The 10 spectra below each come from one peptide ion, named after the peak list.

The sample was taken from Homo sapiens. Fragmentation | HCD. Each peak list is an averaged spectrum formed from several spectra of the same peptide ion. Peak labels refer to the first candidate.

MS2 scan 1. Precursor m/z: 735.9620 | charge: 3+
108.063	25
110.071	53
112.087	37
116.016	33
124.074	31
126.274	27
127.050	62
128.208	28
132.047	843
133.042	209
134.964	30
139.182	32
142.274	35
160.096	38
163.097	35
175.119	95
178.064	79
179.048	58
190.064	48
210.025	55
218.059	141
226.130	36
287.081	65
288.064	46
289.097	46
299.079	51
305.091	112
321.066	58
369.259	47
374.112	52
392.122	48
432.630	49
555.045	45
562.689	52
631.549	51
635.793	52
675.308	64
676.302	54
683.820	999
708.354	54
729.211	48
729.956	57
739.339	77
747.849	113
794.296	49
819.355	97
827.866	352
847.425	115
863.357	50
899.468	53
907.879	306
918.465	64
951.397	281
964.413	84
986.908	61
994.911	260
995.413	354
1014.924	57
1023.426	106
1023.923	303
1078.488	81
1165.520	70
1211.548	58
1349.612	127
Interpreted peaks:
112.087: imm. R-NH3
133.042: a1
175.119: y1
190.064: a2
218.059: b2
287.081: b3-H2O
289.097: C(cam)Q internal
305.091: b3
321.066: C(cam)C(cam) internal
374.112: b4-H2O
392.122: b4
675.308: y11-NH3^2
683.820: y11^2
729.956: precursor-H2O^3
739.339: y12-NH3^2
747.849: y12^2
819.355: y13-NH3^2
827.866: y13^2
847.425: y6-NH3
907.879: y14^2
918.465: y7-NH3
951.397: y15^2
994.911: y16^2
995.413: y16^2 13C
1023.426: y17^2
1078.488: y8-NH3
1165.520: y9-NH3
1349.612: y11-NH3
Likeliest peptide: C(cam)GSSC(cam)C(cam)QPSSC(cam)APIYC(cam)RR 90%
Formula: C84H136N30O30S5; Explained intensity: 62%; Order taken from the database: P8-R17

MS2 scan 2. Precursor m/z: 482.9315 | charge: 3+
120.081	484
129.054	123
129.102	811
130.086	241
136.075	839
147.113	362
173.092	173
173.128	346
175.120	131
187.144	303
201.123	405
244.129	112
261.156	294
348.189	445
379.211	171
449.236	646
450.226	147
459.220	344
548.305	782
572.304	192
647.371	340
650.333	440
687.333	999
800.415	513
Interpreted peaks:
129.102: y1-H2O
130.086: y1-NH3
147.113: y1
173.128: VT-CO internal
201.123: VT internal
244.129: y2-NH3
261.156: y2
348.189: y3
449.236: y4
459.220: b5
548.305: y5
572.304: b6
647.371: y6
687.333: b7
800.415: b8
Likeliest peptide: KSGGELDIVVTSNK 99%
Formula: C61H107N17O23; Explained intensity: 71%; Order taken from the database: K1-E5

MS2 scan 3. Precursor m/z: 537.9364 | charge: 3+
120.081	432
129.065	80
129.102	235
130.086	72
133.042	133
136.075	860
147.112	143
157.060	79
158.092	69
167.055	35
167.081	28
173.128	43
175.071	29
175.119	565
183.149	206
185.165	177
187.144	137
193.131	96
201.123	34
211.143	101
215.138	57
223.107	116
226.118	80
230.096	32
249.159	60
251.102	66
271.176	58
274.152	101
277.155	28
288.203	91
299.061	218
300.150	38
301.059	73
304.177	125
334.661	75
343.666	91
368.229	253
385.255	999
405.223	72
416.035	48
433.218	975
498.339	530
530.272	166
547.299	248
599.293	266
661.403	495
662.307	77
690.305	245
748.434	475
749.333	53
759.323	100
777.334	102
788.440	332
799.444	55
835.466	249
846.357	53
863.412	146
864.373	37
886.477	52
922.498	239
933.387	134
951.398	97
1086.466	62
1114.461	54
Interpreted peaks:
120.081: imm. F
133.042: imm. C(cam)
136.075: imm. Y
157.060: SS-H2O internal
158.092: y1-NH3
175.071: SS internal
175.119: y1
183.149: LP-CO internal
193.131: y3^2
211.143: LP internal
223.107: SY-CO internal
249.159: YL-CO internal
251.102: SY internal
271.176: y2-NH3
277.155: YL internal
288.203: y2
304.177: b2
368.229: y3-NH3
385.255: y3
405.223: a3
433.218: b3
498.339: y4
530.272: b4
661.403: y5
662.307: a5
690.305: b5
748.434: y6
749.333: a6
759.323: b6-H2O
777.334: b6
835.466: y7
846.357: b7-H2O
864.373: b7
922.498: y8
933.387: b8-H2O
951.398: b8
1086.466: a9
1114.461: b9
Likeliest peptide: RFEPC(cam)SSSYLPLR 99%
Formula: C71H110N20O21S; Explained intensity: 75%; Order taken from the database: R1-F2

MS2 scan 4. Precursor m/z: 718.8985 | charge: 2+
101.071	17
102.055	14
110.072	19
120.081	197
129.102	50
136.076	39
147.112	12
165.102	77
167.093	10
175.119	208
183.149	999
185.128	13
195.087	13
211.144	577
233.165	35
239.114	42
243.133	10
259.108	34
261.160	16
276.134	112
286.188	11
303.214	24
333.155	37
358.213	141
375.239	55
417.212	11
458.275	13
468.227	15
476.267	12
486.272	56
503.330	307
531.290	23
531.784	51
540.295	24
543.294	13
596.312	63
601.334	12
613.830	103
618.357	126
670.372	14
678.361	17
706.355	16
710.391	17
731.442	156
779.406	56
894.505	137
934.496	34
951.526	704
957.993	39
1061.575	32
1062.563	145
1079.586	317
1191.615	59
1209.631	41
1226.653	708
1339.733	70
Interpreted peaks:
101.071: imm. Q
120.081: imm. F
136.076: imm. Y
175.119: y1
183.149: a2
211.144: b2
233.165: IF-CO internal
261.160: IF internal
276.134: FQ internal
286.188: y2-NH3
303.214: y2
333.155: FQG internal
358.213: b3
458.275: a4
476.267: y8^2
486.272: b4
503.330: y4
531.290: y9-H2O^2
531.784: y9-NH3^2
540.295: y9^2
543.294: b5
601.334: y5-NH3
613.830: y10^2
618.357: y5
670.372: y11^2
678.361: a6
706.355: b6
710.391: precursor-NH3^2
731.442: y6
894.505: y7
951.526: y8
1061.575: y9-H2O
1062.563: y9-NH3
1079.586: y9
1209.631: y10-NH3
1226.653: y10
1339.733: y11
Likeliest peptide: PIFQGYIDSLKR 99%
Formula: C67H105N17O18; Explained intensity: 90%; Order taken from the database: S9-L10

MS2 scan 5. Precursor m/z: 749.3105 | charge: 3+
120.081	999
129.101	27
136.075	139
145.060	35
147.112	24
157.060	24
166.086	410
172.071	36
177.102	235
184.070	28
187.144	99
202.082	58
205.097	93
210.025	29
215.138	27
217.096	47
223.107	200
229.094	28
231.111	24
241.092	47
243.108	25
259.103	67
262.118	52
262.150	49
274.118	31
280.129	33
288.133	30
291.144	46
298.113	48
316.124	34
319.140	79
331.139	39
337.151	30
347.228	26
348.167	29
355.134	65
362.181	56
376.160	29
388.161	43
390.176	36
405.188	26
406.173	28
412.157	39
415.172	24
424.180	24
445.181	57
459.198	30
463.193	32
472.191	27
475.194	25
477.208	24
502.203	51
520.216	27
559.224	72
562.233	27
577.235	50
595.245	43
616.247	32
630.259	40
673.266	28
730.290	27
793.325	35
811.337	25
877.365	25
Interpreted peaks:
120.081: imm. F
136.075: imm. Y
145.060: SG internal
166.086: y1
172.071: GGG internal
177.102: a2
184.070: SGG-H2O internal
202.082: SGG internal
205.097: b2
223.107: y2
259.103: SGGG internal
262.118: b3
280.129: y3
291.144: a4
319.140: b4
337.151: y4
362.181: a5
390.176: b5
406.173: y5-H2O
424.180: y5
459.198: b6-H2O
463.193: y6-H2O
477.208: b6
520.216: y7-H2O
577.235: y8-H2O
595.245: y8
630.259: b9-H2O
793.325: b10-H2O
811.337: b10
Likeliest peptide: GFGGASGGGYSSSGGFGGGFGGGSGGGF 90%
Formula: C97H128N28O35; Explained intensity: 70%; Order taken from the database: G1-F2, G7-Y10, S11-F20

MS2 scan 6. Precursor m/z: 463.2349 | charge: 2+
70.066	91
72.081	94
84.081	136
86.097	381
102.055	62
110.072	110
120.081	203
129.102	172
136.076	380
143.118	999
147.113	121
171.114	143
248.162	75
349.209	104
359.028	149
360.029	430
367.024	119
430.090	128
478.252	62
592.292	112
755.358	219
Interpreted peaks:
84.081: imm. K-NH3
86.097: imm. L/I
102.055: imm. E
129.102: y1-H2O
136.076: imm. Y
143.118: a2
147.113: y1
171.114: b2
248.162: y2
349.209: y3
478.252: y4
592.292: y5
755.358: y6
Likeliest peptide: GIYNETTK 99%
Formula: C40H64N10O15; Explained intensity: 69%; Order taken from the database: G1-I2

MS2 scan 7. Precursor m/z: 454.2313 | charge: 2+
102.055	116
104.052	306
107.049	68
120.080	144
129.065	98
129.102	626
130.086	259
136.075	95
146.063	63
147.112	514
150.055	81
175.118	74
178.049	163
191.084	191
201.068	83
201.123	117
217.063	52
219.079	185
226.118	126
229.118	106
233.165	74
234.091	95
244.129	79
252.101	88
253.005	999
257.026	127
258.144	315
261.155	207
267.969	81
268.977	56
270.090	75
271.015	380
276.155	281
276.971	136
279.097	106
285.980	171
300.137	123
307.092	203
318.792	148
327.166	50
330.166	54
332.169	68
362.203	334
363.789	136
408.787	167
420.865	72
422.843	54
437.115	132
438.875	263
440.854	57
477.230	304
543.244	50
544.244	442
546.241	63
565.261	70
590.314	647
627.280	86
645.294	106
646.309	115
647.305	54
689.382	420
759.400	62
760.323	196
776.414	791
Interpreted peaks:
104.052: imm. M
129.102: y1-H2O
130.086: y1-NH3
147.112: y1
191.084: a2
201.068: b2-H2O
219.079: b2
244.129: y2-NH3
261.155: y2
300.137: b3-H2O
330.166: LDT internal
362.203: y3
477.230: y4
590.314: y5
647.305: b6
689.382: y6
776.414: y7
Likeliest peptide: MSVLDTNK 99%
Formula: C37H66N10O14S; Explained intensity: 43%; Order taken from the database: none

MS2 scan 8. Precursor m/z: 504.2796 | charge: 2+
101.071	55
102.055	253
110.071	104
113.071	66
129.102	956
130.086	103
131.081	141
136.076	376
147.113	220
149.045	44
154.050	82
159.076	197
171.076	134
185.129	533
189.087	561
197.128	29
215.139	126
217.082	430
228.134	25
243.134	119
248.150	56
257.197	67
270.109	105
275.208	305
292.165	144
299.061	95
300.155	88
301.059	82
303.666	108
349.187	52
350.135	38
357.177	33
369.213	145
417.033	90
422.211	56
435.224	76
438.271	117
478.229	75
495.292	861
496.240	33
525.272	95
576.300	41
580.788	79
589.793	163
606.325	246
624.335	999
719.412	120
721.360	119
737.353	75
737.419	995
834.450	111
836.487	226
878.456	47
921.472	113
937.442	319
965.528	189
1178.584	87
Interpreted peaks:
101.071: a1
102.055: imm. E
129.102: y1-H2O
130.086: y1-NH3
136.076: imm. Y
147.113: y1
185.129: AL internal
215.139: LE-CO internal
243.134: LE internal
248.150: y4^2
257.197: y2-H2O
275.208: y2
292.165: YK internal
300.155: LEG internal
303.666: y5-H2O^2
349.187: GYK internal
350.135: EGY internal
369.213: y6^2
438.271: y3
478.229: EGYK internal
495.292: y4
496.240: b5-NH3
606.325: y5-H2O
624.335: y5
719.412: y6-H2O
737.419: y6
Likeliest peptide: QAALEGYKK 99%
Formula: C45H74N12O14; Explained intensity: 64%; Order taken from the database: Q1-A3

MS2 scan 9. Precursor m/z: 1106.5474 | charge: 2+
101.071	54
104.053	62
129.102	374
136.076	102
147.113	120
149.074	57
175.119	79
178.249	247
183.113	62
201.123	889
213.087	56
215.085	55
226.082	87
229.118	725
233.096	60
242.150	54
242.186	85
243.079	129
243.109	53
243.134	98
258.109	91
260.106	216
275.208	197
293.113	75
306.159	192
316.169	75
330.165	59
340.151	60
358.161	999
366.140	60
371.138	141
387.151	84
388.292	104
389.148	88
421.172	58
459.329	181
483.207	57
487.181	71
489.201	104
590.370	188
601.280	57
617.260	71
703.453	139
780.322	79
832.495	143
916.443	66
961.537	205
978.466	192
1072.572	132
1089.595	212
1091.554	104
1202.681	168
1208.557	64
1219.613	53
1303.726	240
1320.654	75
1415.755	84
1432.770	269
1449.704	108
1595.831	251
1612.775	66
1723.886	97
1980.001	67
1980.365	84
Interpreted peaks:
101.071: imm. Q
104.053: imm. M
129.102: y1-H2O
136.076: imm. Y
147.113: y1
201.123: a2
229.118: b2
242.150: LQ internal
242.186: LK internal
243.134: LE internal
258.109: QE internal
260.106: MQ internal
275.208: y2
293.113: YE internal
316.169: LMA internal
330.165: a3
340.151: b3-H2O
358.161: b3
371.138: EMQ-H2O internal
387.151: QEE internal
388.292: y3
389.148: EMQ internal
421.172: QYE internal
459.329: y4
489.201: b4
590.370: y5
617.260: b5
703.453: y6
780.322: b6
832.495: y7
961.537: y8
1072.572: y9-NH3
1089.595: y9
1202.681: y10
1303.726: y11
1415.755: y12-NH3
1432.770: y12
1595.831: y13
1723.886: y14
Likeliest peptide: DLEMQYETLQEELMALKK 99%
Formula: C96H158N22O33S2; Explained intensity: 77%; Order taken from the database: D1-L2

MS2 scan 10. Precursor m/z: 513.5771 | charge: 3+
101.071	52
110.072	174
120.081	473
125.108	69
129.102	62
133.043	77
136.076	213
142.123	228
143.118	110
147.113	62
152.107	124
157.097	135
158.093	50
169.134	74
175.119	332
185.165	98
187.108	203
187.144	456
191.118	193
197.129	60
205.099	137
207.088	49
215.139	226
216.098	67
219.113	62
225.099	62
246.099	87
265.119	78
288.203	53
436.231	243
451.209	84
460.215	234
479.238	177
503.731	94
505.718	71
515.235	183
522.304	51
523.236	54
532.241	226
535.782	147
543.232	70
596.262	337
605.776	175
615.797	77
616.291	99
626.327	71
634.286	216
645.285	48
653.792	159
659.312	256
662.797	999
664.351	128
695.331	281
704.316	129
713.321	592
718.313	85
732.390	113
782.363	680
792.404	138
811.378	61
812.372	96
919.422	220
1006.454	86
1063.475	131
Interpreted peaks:
110.072: imm. H
120.081: imm. F
133.043: imm. C(cam)
158.093: y1-NH3
175.119: y1
187.108: SV internal
187.144: a2
197.129: b2-H2O
205.099: GF internal
207.088: SH-H2O internal
215.139: b2
216.098: TGG internal
225.099: SH internal
436.231: y4
451.209: y8-H2O^2
460.215: y8^2
503.731: y9^2
523.236: y10-H2O^2
532.241: y10^2
596.262: y5
605.776: y11^2
634.286: y12^2
653.792: y13-H2O^2
662.797: y13^2
695.331: y6
704.316: y14-H2O^2
713.321: y14^2
782.363: y7
919.422: y8
1006.454: y9
1063.475: y10
Likeliest peptide: LTGGFGSHSVC(cam)GGFR 99%
Formula: C66H99N21O20S; Explained intensity: 67%; Order taken from the database: G12-F14